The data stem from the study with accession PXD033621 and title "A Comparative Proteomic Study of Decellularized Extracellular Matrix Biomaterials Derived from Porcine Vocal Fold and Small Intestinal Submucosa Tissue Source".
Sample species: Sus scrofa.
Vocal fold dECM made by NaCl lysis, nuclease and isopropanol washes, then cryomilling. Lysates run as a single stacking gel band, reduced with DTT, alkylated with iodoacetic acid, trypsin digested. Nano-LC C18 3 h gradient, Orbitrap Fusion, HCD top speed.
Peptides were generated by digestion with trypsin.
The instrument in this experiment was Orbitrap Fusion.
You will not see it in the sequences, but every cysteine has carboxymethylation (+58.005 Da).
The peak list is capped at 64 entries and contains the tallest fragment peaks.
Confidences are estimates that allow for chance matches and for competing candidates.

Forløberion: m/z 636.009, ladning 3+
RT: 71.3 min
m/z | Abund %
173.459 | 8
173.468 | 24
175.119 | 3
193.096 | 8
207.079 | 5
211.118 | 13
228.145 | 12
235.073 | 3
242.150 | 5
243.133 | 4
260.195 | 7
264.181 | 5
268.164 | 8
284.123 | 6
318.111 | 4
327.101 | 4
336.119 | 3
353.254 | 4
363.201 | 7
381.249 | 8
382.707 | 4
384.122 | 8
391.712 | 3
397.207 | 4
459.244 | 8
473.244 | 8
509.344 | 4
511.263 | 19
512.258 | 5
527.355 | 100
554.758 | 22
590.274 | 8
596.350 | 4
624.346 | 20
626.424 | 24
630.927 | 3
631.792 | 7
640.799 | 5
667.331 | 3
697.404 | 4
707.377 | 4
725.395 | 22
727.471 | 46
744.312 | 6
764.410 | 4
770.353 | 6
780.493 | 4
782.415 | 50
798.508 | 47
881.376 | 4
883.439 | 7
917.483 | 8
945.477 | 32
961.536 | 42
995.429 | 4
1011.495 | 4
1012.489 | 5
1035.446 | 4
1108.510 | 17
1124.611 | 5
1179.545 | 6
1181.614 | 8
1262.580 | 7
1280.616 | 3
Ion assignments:
y5 527.355
b8 782.415
y8 798.508
y7 727.471
y9 961.536
b9 945.477
y6 626.424
b7 725.395
b10++ 554.758
b6 624.346
b5 511.263
b10 1108.510
b2-NH3 211.118
b2 228.145
y11 1181.614
b9++ 473.244
int GYM[Dioxidation] 384.122
int PGLL 381.249
b11++ 590.274
a9 917.483
int PGL 268.164
y2 260.195
b12-H2O 1262.580
b7++ 363.201
b12-H2O++ 631.792
int PGE 284.123
b11 1179.545
b12++ 640.799
int M[Dioxidation]A-CO 207.079
y5++ 264.181
y10 1124.611
int M[Dioxidation]AT-H2O 318.111
int EI 243.133
int YM[Dioxidation] 327.101
y8-H2O 780.493
b7-H2O 707.377
a6 596.350
a7 697.404
int PGEI 397.207
b8-H2O 764.410
b8-H2O++ 382.707
b8++ 391.712
int M[Dioxidation]A 235.073
int M[Dioxidation]AT 336.119
Candidate peptides:
1) ARPGEITGYM[Dioxidation]ATVPGLLK - strong
Monoisotopic mass: 1905.0030 Da | Explained intensity: 84% | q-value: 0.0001 | Taxon: Sus scrofa